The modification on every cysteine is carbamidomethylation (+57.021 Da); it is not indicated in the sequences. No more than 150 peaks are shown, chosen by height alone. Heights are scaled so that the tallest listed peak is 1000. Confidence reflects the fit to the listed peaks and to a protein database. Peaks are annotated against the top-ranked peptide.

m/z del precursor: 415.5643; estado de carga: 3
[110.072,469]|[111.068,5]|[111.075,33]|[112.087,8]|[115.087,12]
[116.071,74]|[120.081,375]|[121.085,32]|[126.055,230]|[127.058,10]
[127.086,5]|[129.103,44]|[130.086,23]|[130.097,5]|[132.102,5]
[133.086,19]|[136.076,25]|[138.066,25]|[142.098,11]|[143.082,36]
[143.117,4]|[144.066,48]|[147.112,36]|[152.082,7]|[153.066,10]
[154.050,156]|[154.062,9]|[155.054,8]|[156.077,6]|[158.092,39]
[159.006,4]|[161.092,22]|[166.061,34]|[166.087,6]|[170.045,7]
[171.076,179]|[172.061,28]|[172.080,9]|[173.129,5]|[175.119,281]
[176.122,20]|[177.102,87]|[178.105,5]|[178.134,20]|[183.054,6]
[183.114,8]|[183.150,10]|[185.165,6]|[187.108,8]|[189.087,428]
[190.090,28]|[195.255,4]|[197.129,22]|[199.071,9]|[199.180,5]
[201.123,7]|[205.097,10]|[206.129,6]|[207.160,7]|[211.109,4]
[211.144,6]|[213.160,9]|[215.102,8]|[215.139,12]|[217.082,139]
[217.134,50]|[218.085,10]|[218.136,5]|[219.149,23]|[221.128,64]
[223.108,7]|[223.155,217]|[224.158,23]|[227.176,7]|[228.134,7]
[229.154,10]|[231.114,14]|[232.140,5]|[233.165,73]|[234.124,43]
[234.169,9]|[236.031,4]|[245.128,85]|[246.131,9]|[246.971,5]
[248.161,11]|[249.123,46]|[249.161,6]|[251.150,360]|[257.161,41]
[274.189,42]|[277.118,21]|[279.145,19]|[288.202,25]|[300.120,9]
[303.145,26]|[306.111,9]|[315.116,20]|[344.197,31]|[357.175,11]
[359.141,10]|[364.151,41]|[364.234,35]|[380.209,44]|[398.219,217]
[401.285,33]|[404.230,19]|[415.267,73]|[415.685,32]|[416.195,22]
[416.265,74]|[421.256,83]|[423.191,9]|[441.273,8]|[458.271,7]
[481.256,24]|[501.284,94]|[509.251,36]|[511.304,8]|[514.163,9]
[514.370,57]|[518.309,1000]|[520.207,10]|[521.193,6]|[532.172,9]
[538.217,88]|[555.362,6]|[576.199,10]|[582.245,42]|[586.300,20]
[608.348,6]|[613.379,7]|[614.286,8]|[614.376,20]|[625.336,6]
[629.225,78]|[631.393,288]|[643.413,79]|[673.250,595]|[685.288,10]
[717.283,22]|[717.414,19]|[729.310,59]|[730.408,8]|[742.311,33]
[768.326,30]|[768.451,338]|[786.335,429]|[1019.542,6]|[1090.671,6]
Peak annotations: y1+ +R 175.119, y2+ +V 274.189, y3+ +F 421.256, y4+ +P 518.309, y5+ +L 631.393, y6+ +H 768.451, y7++ +L 441.273, b2+ +SE 217.082, b3+ +F 364.151, y1-NH3+ 158.092, y2-NH3+ 257.161, y3-NH3+ 404.230, y4-NH3+ 501.284, b2-H2O+ 199.071, a2+ 189.087, internal LP-CO 183.150, internal LP 211.144, internal PF-CO 217.134, internal LH-CO 223.155, internal PF 245.128, internal EF-CO 249.123, internal LH 251.150, internal EF 277.118, internal PFV 344.197, internal LHL 364.234, internal FLH 398.219, internal FLHL 511.304, imm(H) 110.072, imm(R-NH3) 112.087, imm(F) 120.081, imm(H) M+1 111.075, imm(F) M+1 121.085, y1+ M+1 176.122, a2+ M+1 190.090, b2+ M+1 218.085, internal PF-CO M+1 218.136, internal LH-CO M+1 224.158, internal PF M+1 246.131
Peptide call: SEFLHLPFVR (0.99)
PTMs: none
Elemental formula: C60H89N15O14
Mass error: -0.2 ppm
Explained intensity: 57%

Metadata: The study covers Spodoptera frugiperda and Trichoplusia ni. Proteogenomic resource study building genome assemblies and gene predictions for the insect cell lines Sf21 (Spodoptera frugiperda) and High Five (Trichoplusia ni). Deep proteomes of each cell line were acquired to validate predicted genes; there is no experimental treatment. Recorded for this sample: strain: Sf21; material: cells; extract: tryptic peptides, high pH reversed-phase prefractionated; method: MaxQuant Andromeda peak list, HCD FTMS. The sample was digested using trypsin. Note that fragments of known charge are reported as if singly charged.